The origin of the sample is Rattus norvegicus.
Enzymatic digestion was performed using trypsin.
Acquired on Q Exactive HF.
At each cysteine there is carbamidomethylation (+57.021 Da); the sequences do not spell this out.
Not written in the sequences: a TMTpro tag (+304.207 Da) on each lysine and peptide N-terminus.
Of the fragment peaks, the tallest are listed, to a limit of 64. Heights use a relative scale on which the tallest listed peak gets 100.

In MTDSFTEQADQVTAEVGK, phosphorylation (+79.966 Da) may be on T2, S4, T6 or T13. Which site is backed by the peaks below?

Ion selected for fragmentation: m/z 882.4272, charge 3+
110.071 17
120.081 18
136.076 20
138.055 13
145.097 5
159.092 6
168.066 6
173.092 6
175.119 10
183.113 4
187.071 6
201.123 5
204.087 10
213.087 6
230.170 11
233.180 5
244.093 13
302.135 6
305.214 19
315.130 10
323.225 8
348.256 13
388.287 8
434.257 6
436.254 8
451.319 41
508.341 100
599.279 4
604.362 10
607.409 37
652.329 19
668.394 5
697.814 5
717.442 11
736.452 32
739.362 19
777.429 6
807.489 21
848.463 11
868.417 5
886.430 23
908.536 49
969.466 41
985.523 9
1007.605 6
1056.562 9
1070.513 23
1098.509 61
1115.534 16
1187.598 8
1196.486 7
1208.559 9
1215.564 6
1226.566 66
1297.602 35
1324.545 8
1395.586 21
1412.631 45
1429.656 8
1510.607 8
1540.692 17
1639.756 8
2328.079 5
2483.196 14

The modification is placed on T6, which gives MTDSFT(+79.97)EQADQVTAEVGK. The modification must be on T6, not on S4, to fit b4 at 739.362 and b5 at 886.430. When tested against b3 at 652.329, b4 at 739.362 and b5 at 886.430, the placement at T6 holds and the placement at T2 does not. A modification at T6 accounts for y6 at 908.536, b8 at 1324.545 and b9 at 1395.586, whereas one at T13 does not.

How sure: 99%
Annotation: y1 = 451.319 | y2 = 508.341 | y3 = 607.409 | y4 = 736.452 | y5 = 807.489 | y6 = 908.536 | y7 = 1007.605 | b1 = 436.254 | b3 = 652.329 | b4 = 739.362 | b5 = 886.430 | b7 = 1196.486 | b8 = 1324.545 | b9 = 1395.586 | b10 = 1510.607 | b5-H2O = 868.417 | b6-H3PO4 = 969.466 | b7-H3PO4 = 1098.509 | b8-H3PO4 = 1226.566 | b9-H3PO4 = 1297.602 | b10-H3PO4 = 1412.631 | b11-H3PO4 = 1540.692 | b12-H3PO4 = 1639.756 | int TA-CO = 145.097 | int TA = 173.092 | int VT-H2O = 183.113 | int AD = 187.071 | int VT = 201.123 | int DQ = 244.093 | int TAE = 302.135 | int QAD = 315.130 | Imm-F = 120.081 | intact tag = 305.214